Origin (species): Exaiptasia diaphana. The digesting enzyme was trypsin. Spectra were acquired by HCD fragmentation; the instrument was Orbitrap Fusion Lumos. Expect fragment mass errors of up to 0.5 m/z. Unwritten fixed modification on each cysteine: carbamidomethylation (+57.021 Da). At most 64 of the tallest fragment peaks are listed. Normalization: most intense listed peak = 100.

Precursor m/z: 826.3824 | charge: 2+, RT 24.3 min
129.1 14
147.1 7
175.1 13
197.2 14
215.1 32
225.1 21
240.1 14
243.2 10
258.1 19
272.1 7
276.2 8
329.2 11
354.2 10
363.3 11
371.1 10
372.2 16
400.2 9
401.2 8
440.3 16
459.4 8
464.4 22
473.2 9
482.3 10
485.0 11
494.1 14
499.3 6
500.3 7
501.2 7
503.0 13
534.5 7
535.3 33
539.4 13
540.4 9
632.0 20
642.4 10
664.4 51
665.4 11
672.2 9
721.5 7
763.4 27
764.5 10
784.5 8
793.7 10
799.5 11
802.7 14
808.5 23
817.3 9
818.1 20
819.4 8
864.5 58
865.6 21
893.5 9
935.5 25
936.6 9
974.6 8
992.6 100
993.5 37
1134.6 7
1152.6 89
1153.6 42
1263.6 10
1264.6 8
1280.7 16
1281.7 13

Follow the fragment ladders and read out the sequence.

A neutral mass of 1650.750 Da follows from the precursor at m/z 826.3824 with charge 2+.

Here is the y series, read from the C-terminus and starting from water plus a proton (19.018):
y1 175.1: +156.1 = R
y2 276.2: +101.1 = T
y3 363.3: +87.1 = S
y4 464.4: +101.1 = T
y5 535.3: +70.9 = A
y6 664.4: +129.1 = E
y7 763.4: +99.0 = V
y8 864.5: +101.1 = T
y9 935.5: +71.0 = A
y10 992.6: +57.1 = G
y11 1152.6: +160.0 = C(+57.02)
y12 1280.7: +128.1 = K/Q
Delta mass, final y ion to intact peptide (MH+): 371.1 = an unread stretch

For the b series, read from the N-terminus and start from a proton (1.007):
b2 243.2: +242.2 = a gap (could be E + L/I, or K/Q + N, in either order)
b3 372.2: +129.0 = E
b4 500.3: +128.1 = K/Q

Sequence with mass gaps: [gap 242.2]E(K/Q)CGATVEATSTR.

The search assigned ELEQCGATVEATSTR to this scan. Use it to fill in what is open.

EL weighs 242.127, for the gap of 242.2.
Its calculated mass is 1650.752 Da, and the precursor gives 1650.750.

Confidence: 99%
Fragment assignments: 992.6: y10; 1152.6: y11; 864.5: y8; 664.4: y6; 1153.6: y11 isotope; 993.5: y10 isotope; 535.3: y5; 215.1: a2; 763.4: y7; 935.5: y9; 464.4: y4; 225.1: b2-18; 865.6: y8 isotope; 632.0: y12-18^2+; 1280.7: y12; 372.2: b3; 1281.7: y12 isotope; 175.1: y1; 665.4: y6 isotope; 363.3: y3; 354.2: b3-18; 642.4: b5-18; 243.2: b2; 764.5: y7 isotope; 482.3: b4-18; 1263.6: y12-17; 817.3: p-18^2+; 936.6: y9 isotope; 974.6: y10-18; 276.2: y2; 1264.6: y12-17 isotope; 1134.6: y11-18; 500.3: b4